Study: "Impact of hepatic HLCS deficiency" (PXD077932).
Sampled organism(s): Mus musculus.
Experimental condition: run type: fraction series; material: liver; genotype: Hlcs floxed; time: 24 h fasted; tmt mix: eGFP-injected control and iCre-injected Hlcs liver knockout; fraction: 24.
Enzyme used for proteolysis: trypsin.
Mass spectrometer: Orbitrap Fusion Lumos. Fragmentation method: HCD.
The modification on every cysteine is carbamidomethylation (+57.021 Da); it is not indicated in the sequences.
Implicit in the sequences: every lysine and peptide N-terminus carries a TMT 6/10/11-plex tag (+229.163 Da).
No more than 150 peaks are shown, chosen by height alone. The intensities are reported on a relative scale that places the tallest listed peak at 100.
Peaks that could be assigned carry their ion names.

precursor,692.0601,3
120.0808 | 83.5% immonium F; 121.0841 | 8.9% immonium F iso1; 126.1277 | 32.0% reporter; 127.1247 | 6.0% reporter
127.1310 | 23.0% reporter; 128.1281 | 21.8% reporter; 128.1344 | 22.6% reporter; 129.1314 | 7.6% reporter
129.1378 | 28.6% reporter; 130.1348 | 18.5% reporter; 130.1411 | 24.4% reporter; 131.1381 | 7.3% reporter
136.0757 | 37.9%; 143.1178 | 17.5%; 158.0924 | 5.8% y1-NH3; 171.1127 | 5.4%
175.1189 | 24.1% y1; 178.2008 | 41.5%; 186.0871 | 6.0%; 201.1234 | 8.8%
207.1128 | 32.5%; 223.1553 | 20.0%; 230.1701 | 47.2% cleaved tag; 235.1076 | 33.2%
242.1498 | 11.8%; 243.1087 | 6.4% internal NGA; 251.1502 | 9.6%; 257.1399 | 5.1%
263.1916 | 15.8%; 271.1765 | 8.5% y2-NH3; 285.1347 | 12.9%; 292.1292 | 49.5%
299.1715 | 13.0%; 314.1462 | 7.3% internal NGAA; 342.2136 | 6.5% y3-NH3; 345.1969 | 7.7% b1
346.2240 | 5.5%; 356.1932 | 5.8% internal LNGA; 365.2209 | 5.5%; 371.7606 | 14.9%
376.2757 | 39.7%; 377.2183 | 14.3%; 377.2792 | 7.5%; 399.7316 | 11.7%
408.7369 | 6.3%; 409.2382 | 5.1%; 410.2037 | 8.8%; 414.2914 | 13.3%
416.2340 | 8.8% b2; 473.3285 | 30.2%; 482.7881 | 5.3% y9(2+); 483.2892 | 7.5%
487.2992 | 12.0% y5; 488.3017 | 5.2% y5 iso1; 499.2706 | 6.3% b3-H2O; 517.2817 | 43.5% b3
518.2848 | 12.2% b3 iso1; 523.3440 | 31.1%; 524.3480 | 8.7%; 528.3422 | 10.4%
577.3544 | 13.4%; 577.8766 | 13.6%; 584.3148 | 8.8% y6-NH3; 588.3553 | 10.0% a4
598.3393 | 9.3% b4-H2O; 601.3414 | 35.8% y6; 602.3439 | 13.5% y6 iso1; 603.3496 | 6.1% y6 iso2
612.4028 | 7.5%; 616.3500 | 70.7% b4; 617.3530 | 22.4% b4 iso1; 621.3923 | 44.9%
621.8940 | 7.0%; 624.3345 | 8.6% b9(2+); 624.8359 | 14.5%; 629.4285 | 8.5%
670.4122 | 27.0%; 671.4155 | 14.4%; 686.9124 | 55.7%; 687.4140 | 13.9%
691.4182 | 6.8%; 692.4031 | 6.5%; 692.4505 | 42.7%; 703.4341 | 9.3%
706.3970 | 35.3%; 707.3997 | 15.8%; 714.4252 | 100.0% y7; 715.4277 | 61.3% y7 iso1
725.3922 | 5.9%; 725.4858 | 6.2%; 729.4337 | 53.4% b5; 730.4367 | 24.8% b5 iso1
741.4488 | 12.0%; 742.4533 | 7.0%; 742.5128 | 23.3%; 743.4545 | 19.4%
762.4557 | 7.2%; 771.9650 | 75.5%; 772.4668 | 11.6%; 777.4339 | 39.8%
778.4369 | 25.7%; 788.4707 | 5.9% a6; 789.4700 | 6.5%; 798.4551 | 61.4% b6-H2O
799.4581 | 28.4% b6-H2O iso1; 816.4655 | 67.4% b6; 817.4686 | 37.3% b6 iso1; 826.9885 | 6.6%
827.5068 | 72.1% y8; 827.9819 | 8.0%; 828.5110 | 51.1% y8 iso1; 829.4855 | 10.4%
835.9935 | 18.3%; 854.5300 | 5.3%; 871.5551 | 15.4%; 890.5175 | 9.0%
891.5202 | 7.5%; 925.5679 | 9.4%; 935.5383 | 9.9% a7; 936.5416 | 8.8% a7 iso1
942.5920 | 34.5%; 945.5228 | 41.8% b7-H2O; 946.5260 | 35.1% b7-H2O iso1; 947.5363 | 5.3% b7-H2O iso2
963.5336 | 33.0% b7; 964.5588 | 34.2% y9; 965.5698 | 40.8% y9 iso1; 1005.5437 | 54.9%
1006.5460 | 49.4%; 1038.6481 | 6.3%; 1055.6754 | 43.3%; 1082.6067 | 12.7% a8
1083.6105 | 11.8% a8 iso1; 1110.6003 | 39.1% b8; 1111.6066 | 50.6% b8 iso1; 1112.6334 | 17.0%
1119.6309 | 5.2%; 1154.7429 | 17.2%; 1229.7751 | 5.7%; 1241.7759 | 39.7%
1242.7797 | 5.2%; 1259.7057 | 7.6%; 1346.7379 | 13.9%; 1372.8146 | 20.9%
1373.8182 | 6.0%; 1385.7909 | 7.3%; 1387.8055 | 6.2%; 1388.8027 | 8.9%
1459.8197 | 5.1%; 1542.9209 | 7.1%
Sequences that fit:
#1 DATVLSFFHILNGAALR | 0.99
Mods: only the fixed ones; Chemical formula: C93[13C]4H153N24[15N]O25; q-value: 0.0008; Source protein: Leucine-rich PPR motif-containing protein, mitochondrial (Lrpprc, Q6PB66); Neutral mass: 2073.158 Da; Stretches of unproven order: G13-L16